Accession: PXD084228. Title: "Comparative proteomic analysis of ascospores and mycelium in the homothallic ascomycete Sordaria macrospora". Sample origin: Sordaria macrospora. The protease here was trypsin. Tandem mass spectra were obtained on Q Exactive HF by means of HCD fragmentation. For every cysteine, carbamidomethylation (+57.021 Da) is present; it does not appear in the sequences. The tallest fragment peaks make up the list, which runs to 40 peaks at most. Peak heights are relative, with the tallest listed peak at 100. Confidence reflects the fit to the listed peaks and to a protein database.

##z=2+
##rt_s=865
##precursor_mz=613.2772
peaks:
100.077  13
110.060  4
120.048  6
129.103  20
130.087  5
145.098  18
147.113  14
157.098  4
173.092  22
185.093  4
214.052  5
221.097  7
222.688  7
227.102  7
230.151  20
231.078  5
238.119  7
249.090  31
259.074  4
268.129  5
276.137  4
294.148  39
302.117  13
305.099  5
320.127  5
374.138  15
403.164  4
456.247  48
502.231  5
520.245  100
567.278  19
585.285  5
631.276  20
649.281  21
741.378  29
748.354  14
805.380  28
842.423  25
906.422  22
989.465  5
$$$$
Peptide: ATM[Oxidation]TGVEPEM[Oxidation]K, probability 0.99
Mods: oxidation on M3 and oxidation on M10
Elemental formula: C49H84N12O20S2
Mass error: +2.6 ppm
Share of listed intensity explained: 87%
Bonds covered: 8 of 10
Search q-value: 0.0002
Protein: Rab GDP dissociation inhibitor (SMACR_01701, A0A8S9A132)
Protein's organism: Sordaria macrospora
Observed mass: 1224.540 Da
Order not fixed by the main ion series: A1-T2, P8-E9
Peak annotations: 129.103 [y1-H2O], 130.087 [y1-NH3], 145.098 [a2], 147.113 [y1], 157.098 [GV internal], 173.092 [b2], 221.097 [TM[Oxidation]-CO internal], 227.102 [EP internal], 230.151 [y2-CH4SO], 231.078 [TM[Oxidation]-H2O internal], 249.090 [TM[Oxidation] internal], 276.137 [y2-H2O], 294.148 [y2], 302.117 [b3-H2O], 320.127 [b3], 374.138 [PEM[Oxidation] internal], 403.164 [b4-H2O], 456.247 [y4-CH4SO], 502.231 [y4-H2O], 520.245 [y4], 585.285 [y5-CH4SO], 631.276 [y5-H2O], 649.281 [y5], 741.378 [y7-CH4SO], 748.354 [y6], 805.380 [y7], 842.423 [y8-CH4SO], 906.422 [y8], 989.465 [y9-CH4SO]